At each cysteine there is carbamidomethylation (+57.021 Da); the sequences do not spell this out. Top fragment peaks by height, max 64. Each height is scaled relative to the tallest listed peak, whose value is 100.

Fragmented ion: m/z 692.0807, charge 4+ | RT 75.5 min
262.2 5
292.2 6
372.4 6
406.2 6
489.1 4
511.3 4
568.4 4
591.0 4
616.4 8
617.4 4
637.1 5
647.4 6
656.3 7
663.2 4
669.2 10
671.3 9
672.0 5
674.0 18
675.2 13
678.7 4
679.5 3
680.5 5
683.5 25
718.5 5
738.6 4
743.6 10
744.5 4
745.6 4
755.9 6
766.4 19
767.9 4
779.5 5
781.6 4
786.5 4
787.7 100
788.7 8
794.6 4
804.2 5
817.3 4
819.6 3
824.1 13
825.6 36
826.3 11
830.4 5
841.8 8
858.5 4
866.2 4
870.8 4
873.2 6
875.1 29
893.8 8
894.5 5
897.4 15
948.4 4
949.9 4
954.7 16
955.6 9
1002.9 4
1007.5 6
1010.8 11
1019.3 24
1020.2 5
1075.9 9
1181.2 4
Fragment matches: y_13^2+ at 766.4; y_15^2+ at 897.4; y_16^2+ at 954.7; y_17^2+ at 1019.3; y_18^2+ at 1075.9; y_20^3+ at 787.7; y_21^3+ at 825.6; b_3 at 292.2; b_4 at 406.2; b_6 at 616.4; b_8 at 858.5; b_6 13C at 617.4
Best match: SGFNPLLEDFDPLHVFVTHHPSEM
Chance of being right: 90%
Elemental formula: C127H181N31O37S | Cleavages seen: 7 of 23 | Protein: Protein arginine methyltransferase NDUFAF7 (Tb07.28B13.750, Q57WE9) | Residues: 487-510 | Organism: Trypanosoma brucei | Measured neutral mass: 2764.294 Da

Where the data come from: Organism(s): Trypanosoma brucei brucei TREU927. The sample: strain: TREU927; material: affinity-purified mitoribosomal small subunit assembly intermediate. Enzyme used for proteolysis: trypsin. Run on LTQ Orbitrap Elite. Fragment tolerance: 0.5 m/z.